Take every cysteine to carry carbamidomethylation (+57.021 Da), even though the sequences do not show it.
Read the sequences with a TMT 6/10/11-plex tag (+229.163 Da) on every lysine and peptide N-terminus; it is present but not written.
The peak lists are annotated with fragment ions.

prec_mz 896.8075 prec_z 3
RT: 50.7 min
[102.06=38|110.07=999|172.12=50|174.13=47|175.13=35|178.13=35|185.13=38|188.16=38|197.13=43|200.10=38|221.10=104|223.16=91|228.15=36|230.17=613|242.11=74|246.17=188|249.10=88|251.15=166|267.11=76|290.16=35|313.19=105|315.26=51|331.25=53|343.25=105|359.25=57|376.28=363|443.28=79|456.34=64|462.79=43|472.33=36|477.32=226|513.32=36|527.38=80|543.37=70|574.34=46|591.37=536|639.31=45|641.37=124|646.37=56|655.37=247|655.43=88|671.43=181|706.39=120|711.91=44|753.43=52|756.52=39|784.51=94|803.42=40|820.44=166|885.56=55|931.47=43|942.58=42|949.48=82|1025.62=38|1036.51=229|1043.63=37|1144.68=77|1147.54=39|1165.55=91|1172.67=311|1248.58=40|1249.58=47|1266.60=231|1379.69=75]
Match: no reliable match

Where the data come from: The origin of the sample is Mus musculus. The sample: strain: C57BL/6 background; material: tibialis anterior muscle; health: mixed: healthy and Duchenne muscular dystrophy models; time: 16 weeks of age; multiplexed genotypes: wild type, mdx, mdx52 (3 mice each); fraction: IEF fraction 45. Digestion protease: trypsin. Tandem mass spectra were obtained on Q Exactive by means of HCD fragmentation.